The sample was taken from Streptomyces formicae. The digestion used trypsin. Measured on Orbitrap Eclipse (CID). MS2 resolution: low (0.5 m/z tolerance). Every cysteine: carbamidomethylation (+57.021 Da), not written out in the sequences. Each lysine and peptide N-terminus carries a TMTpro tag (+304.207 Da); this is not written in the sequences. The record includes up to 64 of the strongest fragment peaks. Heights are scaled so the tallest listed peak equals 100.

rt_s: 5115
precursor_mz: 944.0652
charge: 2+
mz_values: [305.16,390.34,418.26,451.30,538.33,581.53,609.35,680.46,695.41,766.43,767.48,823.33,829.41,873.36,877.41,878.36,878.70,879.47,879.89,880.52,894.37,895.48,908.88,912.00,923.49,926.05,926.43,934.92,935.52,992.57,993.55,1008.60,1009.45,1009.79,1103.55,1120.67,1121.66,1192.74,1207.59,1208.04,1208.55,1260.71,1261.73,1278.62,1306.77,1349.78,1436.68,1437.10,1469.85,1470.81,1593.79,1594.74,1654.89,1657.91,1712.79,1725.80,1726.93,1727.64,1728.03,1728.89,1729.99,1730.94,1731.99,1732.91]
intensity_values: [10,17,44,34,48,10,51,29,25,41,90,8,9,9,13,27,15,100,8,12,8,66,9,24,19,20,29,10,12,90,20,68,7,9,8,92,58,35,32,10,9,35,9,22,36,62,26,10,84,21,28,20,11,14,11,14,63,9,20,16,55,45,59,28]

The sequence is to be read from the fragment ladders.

The precursor is at m/z 944.0652, its charge is 2+, and its neutral mass is 1886.116 Da.

The y series goes from the C-terminus, and its starting value is water plus a proton (19.018):
y1 451.30: +432.28 = K(+304.21)
y2 538.33: +87.03 = S
y3 609.35: +71.02 = A
y4 680.46: +71.11 = A
y5 767.48: +87.02 = S
y6 895.48: +128.00 = Q
y7 1008.60: +113.12 = L/I
y8 1121.66: +113.06 = L/I
y9 1192.74: +71.08 = A
y10 1306.77: +114.03 = N
y11 1469.85: +163.08 = Y
Remainder from the last y ion to MH+: 417.27 = L/I with the terminal +304.21

b series, read from the N-terminus, beginning at a proton (1.007):
b1 418.26: +417.25 = L/I with the terminal +304.21
b2 581.53: +163.27 = Y
b3 695.41: +113.88 = N
b4 766.43: +71.02 = A
b5 879.47: +113.04 = L/I
b6 992.57: +113.10 = L/I
b7 1120.67: +128.10 = Q
b8 1207.59: +86.92 = S
b9 1278.62: +71.03 = A
b10 1349.78: +71.16 = A
b11 1436.68: +86.90 = S
From the final b ion to the full peptide (MH+, water subtracted): 432.43 = K(+304.21)

Record: peptide IYNALLQSAASK, matched; mass 1886.112 Da, calculated. Telling L from I takes more than these masses.

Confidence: near certain
What each peak is: {"879.47": "b5", "1120.67": "b7", "767.48": "y5", "992.57": "b6", "1469.85": "y11", "1008.60": "y7", "895.48": "y6", "1349.78": "b10", "1121.66": "y8", "609.35": "y3", "538.33": "y2", "418.26": "b1", "766.43": "b4", "1306.77": "y10", "1192.74": "y9", "1260.71": "b9-H2O", "451.30": "y1", "1207.59": "b8", "680.46": "y4", "1436.68": "b11", "695.41": "b3", "1278.62": "b9", "1470.81": "y11 13C", "993.55": "b6 13C", "390.34": "a1", "877.41": "y6-H2O", "581.53": "b2", "934.92": "p-H2O^2", "1009.45": "y7 13C"}